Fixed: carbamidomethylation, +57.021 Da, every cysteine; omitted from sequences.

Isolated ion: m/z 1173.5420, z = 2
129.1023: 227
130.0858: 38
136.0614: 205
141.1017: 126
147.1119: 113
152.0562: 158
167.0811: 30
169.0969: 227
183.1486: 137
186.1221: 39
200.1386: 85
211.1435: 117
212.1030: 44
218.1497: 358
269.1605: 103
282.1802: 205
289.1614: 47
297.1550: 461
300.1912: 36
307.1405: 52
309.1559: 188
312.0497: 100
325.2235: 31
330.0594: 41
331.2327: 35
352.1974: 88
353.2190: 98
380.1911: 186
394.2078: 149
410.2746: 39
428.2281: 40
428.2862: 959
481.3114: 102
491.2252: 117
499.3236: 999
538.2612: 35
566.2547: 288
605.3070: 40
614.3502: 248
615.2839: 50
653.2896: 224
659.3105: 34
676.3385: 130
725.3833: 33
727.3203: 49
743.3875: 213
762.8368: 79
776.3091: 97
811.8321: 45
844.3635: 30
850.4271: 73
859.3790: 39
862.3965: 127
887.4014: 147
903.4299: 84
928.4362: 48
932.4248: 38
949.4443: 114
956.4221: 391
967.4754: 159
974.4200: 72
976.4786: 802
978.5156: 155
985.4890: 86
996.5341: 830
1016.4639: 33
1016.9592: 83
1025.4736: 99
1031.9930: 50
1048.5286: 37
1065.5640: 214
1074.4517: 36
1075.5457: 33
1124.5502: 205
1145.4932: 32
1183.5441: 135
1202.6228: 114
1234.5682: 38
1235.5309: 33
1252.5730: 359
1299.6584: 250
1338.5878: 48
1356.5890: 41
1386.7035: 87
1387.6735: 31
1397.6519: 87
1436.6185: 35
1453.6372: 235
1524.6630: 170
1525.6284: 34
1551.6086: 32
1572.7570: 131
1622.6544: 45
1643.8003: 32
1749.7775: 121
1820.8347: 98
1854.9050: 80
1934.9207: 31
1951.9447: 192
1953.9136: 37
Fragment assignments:
mz,ion
147.1119,y1
218.1497,y2
331.2327,y3
428.2862,y4
499.3236,y5
614.3502,y6
743.3875,y7
996.5341,y10
1397.6519,y13
1025.4736,y20++
169.0969,b2
297.1550,b3
394.2078,b4
605.3070,b6
676.3385,b7
862.3965,b9
949.4443,b10
1183.5441,b12
129.1023,y1-H2O
130.0858,y1-NH3
200.1386,y2-H2O
410.2746,y4-H2O
725.3833,y7-H2O
978.5156,y10-H2O
1065.5640,y11-H3PO4
1202.6228,y12-H3PO4
1299.6584,y13-H3PO4
1386.7035,y14-H3PO4
1572.7570,y16-H3PO4
1643.8003,y17-H3PO4
1854.9050,y19-H3PO4
1951.9447,y20-H3PO4
976.4786,y20-H3PO4++
1016.4639,y20-H2O++
1016.9592,y20-NH3++
659.3105,b7-NH3
1252.5730,b13-H3PO4
1749.7775,b18-H3PO4
1820.8347,b19-H3PO4
141.1017,a2
269.1605,a3
1124.5502,p-H3PO4++
183.1486,internal PI-CO
211.1435,internal PI
212.1030,internal PN
282.1802,internal API
309.1559,internal PPN
353.2190,internal APIA
380.1911,internal PPNA
566.2547,internal PPNAGE
Candidate sequences:
#1 PAQPPNAGESPHS[+79.9663]PGVEDAPIAK - secure
Modifications: phosphorylation on S13
Intensity explained: 73%
Protein match: LIM domain and actin-binding protein 1 (Lima1, Q9ERG0)

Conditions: The sample under study is from Mus musculus. Lysis in 8 M urea/HEPES with phosphatase inhibitors, reduction with DTT, alkylation with iodoacetamide, immobilized trypsin digestion, AssayMAP Bravo desalting and TiO2 phosphopeptide enrichment; LC-MS/MS on a Q Exactive. Conditions of this sample: extract: phosphopeptides (titanium dioxide enrichment). Digestion protease: trypsin. What were the spectra measured on? Q Exactive.